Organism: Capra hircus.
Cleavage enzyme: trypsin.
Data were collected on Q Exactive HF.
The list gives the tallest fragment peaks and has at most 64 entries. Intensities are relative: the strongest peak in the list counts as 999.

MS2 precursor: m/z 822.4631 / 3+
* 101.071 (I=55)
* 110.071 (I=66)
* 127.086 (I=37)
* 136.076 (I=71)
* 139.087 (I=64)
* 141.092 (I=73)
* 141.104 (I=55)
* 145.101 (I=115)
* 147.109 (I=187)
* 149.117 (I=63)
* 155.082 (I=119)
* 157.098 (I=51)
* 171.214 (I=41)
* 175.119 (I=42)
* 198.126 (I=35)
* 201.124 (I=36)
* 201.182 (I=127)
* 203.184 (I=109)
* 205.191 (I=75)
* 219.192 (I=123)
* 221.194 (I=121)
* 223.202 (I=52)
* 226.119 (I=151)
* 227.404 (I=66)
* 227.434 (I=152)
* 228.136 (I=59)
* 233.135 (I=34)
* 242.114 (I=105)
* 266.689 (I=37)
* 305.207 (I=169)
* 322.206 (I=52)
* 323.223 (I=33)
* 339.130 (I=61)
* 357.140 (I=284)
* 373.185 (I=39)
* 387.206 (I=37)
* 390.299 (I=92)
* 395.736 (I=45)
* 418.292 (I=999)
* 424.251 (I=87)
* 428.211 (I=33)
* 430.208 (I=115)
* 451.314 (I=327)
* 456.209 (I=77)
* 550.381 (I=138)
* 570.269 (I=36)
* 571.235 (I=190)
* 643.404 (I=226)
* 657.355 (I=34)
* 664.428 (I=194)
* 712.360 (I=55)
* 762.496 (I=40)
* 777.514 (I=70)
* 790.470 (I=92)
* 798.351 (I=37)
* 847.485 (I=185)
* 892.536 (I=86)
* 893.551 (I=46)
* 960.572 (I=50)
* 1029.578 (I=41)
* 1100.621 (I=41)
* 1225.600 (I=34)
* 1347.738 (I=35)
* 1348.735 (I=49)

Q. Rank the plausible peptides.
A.
1) (+304.21)-LPQFGISAPGSDVDINVK(+304.21) (firm, 99%)

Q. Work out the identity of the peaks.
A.
| m/z | ion |
|---|---|
| 101.071 | imm Q |
| 226.119 | internal APG |
| 242.114 | internal PGS |
| 357.140 | internal PGSD |
| 373.185 | internal PQF |
| 390.299 | a1 |
| 418.292 | b1 |
| 430.208 | internal PQFG |
| 451.314 | y1 |
| 456.209 | internal PGSDV |
| 550.381 | y2 |
| 571.235 | internal PGSDVD |
| 643.404 | b3 |
| 664.428 | y3 |
| 777.514 | y4 |
| 790.470 | b4 |
| 847.485 | b5 |
| 892.536 | y5 |
| 960.572 | b6 |
| 1029.578 | b7-H2O |
| 1100.621 | b8-H2O |
| 1347.738 | y10 |
| 1348.735 | y10 M+1 |

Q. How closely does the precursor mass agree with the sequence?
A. theoretical_mz=822.4668; error=-4.6 ppm.

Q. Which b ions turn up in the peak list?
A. b1, b3, b4, b5 and b6.